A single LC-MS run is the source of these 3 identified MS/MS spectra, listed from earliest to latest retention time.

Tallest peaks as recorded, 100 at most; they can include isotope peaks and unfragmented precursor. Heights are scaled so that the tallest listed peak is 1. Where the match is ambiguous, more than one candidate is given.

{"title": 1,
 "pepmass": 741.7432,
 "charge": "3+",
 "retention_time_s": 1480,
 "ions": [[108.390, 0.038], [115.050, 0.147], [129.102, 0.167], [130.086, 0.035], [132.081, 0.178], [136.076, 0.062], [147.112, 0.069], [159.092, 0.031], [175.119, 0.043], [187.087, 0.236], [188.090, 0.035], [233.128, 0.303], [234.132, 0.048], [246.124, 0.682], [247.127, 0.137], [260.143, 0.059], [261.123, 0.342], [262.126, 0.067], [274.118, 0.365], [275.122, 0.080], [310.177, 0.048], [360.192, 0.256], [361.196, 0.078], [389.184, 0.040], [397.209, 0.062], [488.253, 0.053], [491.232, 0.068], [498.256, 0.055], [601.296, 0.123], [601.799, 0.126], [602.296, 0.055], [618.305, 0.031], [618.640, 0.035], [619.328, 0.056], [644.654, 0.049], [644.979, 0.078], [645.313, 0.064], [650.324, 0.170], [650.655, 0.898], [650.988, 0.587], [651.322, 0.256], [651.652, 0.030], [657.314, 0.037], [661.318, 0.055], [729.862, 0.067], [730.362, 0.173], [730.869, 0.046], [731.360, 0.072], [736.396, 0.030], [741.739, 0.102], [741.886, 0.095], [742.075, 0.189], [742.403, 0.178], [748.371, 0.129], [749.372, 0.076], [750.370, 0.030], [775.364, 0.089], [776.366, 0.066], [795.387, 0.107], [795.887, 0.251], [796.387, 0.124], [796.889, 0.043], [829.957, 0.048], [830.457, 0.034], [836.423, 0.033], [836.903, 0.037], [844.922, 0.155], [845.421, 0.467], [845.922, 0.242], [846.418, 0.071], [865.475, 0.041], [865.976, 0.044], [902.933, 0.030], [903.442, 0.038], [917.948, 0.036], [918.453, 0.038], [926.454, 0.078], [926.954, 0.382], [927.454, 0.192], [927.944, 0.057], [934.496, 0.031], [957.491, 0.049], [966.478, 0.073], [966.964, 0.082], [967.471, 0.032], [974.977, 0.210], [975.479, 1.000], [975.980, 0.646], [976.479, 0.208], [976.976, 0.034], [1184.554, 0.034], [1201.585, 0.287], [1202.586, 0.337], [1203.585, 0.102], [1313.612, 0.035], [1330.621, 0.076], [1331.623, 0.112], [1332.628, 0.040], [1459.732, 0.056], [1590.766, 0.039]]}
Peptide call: TAIAHAWLTEGSGRITINRR
Confidence in the match: probable, 90%
Precursor neutral mass: 2222.208 Da
Marked peaks:
ion	m/z
prec 3+ M+1	742.075
prec 3+ M+2	742.403
prec 3+	741.739
y14 2+	829.957
y15 2+ M+1	865.976
y1	175.119
y15 2+	865.475
y14 2+ M+1	830.457
W immonium	159.092
Another precursor seems to contribute: SWPYVMKEPSNKNYTSYK [z=3] - y1 147.112, b2 274.118, y2 310.177, y3 397.209, y4 498.256, y5 661.318, y6 775.364, y10 1201.585, y11 1330.621

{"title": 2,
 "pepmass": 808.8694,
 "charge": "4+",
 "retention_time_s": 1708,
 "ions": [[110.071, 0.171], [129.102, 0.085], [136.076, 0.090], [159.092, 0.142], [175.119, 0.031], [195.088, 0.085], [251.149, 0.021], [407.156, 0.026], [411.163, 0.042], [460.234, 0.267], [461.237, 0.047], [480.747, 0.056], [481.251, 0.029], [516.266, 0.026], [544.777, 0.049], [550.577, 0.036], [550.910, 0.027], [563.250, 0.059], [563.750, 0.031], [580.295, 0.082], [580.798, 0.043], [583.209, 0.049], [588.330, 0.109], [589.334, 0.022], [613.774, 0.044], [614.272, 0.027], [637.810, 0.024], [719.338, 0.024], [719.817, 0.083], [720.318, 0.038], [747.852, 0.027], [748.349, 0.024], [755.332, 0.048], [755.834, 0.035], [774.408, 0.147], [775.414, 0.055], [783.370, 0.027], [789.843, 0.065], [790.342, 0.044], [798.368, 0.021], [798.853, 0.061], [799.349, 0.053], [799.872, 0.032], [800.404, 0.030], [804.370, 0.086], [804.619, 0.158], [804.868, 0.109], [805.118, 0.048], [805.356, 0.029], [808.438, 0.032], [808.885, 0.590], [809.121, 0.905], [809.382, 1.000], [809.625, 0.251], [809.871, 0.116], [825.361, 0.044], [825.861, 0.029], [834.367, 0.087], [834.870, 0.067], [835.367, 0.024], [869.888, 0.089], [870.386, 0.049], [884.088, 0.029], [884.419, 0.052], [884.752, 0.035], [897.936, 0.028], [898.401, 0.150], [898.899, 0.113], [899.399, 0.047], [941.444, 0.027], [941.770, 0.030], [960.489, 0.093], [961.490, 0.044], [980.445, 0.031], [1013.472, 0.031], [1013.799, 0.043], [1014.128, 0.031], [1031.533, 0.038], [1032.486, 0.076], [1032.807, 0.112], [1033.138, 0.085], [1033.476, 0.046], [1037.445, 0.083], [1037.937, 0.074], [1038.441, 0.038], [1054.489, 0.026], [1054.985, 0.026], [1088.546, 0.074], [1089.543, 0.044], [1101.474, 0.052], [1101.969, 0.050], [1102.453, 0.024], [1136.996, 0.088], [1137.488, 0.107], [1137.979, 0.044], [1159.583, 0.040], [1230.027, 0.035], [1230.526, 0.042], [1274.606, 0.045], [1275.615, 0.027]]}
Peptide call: HGTDGDGIRTDTPDASAAGYDAGAWWKPGMR
Confidence in the match: secure, 99%
Precursor neutral mass: 3231.448 Da
Marked peaks:
ion	m/z
y4	460.234
H immonium	110.071
prec-NH3 4+	804.619
b19 2+	898.401
y6	774.408
W immonium	159.092
b19 2+ M+1	898.899
y5	588.330
prec-NH3 4+ M+1	804.868
b24 2+ M+1	1137.488
y7	960.489
Y immonium	136.076
b18 2+	869.888
b24 2+	1136.996
b17 2+	834.367
prec-H2O 4+	804.370
b2	195.088
b21 2+	1037.445
b14 2+	719.817
y10 2+	580.295
y9	1088.546
b17 2+ M+1	834.870
b16-H2O 2+	789.843
b16 2+	798.853
b11 2+	563.250
y7 2+	480.747
y6 M+1	775.414
b16 2+ M+1	799.349
b23 2+	1101.474
y25 3+ M+1	884.419
b23 2+ M+1	1101.969
b18 2+ M+1	870.386
b6	583.209
y9 2+	544.777
b15 2+	755.332
prec-NH3 4+ M+2	805.118
y4 M+1	461.237
b19 2+ M+2	899.399
y11	1274.606
y9 M+1	1089.543
b12 2+	613.774
b16-H2O 2+ M+1	790.342
y7 M+1	961.490
b17-H2O 2+	825.361
y10 2+ M+1	580.798
y29 3+ M+1	1013.799
b25 2+ M+1	1230.526
b4	411.163
y10	1159.583
y8	1031.533
b14 2+ M+1	720.318
b25 2+	1230.027
b15 2+ M+1	755.834
y25 3+ M+2	884.752
y1	175.119
y29 3+ M+2	1014.128
b11 2+ M+1	563.750
y29 3+	1013.472
b17-H2O 2+ M+1	825.861
y7 2+ M+1	481.251
y25 3+	884.088
y17 2+	897.936
y14 2+	783.370
y13 2+	747.852
y27 3+	941.444
y11 M+1	1275.615
b12 2+ M+1	614.272
y20 2+ M+1	1054.985
y8 2+	516.266
y20 2+	1054.489
int. AGYD	407.156
b17 2+ M+2	835.367
y12 2+	719.338
y13 2+ M+1	748.349
y11 2+	637.810
y5 M+1	589.334

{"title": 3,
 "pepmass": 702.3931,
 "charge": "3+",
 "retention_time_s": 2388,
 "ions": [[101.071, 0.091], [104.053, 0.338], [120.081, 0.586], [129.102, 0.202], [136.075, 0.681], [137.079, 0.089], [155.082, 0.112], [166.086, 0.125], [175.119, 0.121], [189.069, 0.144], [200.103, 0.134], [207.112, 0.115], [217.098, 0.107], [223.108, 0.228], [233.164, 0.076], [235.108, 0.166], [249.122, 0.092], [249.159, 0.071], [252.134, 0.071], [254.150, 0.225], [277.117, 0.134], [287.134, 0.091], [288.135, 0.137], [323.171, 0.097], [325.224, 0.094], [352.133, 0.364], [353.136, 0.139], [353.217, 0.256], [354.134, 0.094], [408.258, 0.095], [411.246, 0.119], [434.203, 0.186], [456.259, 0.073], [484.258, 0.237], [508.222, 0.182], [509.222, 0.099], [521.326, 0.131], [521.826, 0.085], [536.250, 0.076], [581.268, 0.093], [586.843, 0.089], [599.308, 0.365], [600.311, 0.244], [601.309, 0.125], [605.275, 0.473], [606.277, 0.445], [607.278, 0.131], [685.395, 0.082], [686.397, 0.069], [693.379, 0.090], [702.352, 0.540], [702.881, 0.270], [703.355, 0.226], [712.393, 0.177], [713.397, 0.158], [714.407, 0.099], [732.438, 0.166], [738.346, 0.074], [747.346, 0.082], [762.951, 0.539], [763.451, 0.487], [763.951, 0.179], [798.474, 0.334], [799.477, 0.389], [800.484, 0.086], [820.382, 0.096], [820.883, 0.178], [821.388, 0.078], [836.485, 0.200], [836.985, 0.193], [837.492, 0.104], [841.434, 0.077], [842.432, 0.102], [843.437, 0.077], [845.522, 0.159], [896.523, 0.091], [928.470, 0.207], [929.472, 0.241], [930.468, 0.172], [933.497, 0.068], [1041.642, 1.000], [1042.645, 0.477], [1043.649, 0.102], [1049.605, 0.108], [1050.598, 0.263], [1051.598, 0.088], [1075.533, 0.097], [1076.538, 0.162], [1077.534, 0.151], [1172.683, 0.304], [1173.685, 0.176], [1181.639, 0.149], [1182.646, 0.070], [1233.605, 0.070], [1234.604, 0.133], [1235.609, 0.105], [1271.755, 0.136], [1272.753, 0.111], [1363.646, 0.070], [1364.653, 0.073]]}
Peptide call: FSAQFPGVVMPVITSQLRK
Confidence in the match: secure, 99%
Precursor neutral mass: 2104.157 Da
Marked peaks:
ion	m/z
y9	1041.642
F immonium	120.081
y14 2+	762.951
y14 2+ M+1	763.451
y9 M+1	1042.645
M immonium	104.053
y10	1172.683
int. PGVV	353.217
int. PGVVM	484.258
int. PGV	254.150
y1-H2O	129.102
y15 2+	836.485
y15 2+ M+1	836.985
b4	434.203
y14 2+ M+2	763.951
y10 M+1	1173.685
y6	732.438
b2	235.108
y7	845.522
b3-H2O	288.135
y11	1271.755
y9 2+	521.326
a2	207.112
y11 M+1	1272.753
b2-H2O	217.098
y15 2+ M+2	837.492
y9 M+2	1043.649
b5	581.268
int. SAQ	287.134
Q immonium	101.071
y10 2+	586.843
y9 2+ M+1	521.826
b9	933.497
Another precursor seems to contribute: MGYLFEEGTFSEIGMHVR [z=3] - y1 175.119, b2 189.069, b3 352.133, y3 411.246, y5 599.308, y6 712.393, y7 841.434, y8 928.470, y9 1075.533, y11 1233.605

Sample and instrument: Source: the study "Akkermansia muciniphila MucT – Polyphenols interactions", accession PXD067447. Sample species: Akkermansia muciniphila ATCC BAA-835. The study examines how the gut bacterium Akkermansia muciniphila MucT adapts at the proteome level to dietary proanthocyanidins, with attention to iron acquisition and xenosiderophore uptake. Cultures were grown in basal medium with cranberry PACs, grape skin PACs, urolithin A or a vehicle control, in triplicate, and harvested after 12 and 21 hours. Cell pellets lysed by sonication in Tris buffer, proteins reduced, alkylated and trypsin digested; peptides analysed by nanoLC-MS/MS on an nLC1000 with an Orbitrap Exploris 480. Experimental condition: strain: MucT (ATCC BAA-835); material: cells; medium: basal medium; treatment: vehicle control; time: 21 h. The protease here was trypsin. Which instrument and fragmentation? Orbitrap Exploris 480 and HCD.